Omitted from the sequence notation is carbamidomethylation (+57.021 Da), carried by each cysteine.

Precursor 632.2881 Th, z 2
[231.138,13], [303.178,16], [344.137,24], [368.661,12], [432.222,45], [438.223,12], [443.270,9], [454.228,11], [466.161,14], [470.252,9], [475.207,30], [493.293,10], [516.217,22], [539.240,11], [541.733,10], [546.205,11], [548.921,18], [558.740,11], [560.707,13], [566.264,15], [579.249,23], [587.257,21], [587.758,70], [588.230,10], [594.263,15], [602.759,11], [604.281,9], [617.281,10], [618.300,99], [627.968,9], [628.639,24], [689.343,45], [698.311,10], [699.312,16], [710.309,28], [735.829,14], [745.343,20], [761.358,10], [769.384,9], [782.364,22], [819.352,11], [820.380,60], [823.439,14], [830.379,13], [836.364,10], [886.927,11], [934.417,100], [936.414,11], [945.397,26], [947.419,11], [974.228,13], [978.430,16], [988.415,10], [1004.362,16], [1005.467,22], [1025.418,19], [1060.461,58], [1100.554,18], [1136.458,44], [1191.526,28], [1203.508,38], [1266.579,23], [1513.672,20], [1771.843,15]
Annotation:
mz,ion
303.178,y2 +QR
432.222,y3 +E
618.300,y4 +W
689.343,y5 +A
820.380,y6 +M
587.758,y9-H2O++
Call: AWADMAWEQR 0.99
Formula: C56H78N16O16S; Calculated mass: 1262.5502 Da; Mass error: +9.0 ppm; Bonds covered: 5 of 9; From protein: L-glutamate gamma-semialdehyde dehydrogenase (BKM63_09760, A0A1J7CK39); Protein positions: 94-103

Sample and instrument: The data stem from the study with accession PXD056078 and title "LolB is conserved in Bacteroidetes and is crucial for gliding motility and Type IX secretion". The analysed material came from Flavobacterium johnsoniae. The peptides result from digestion with trypsin. Run on timsTOF Pro.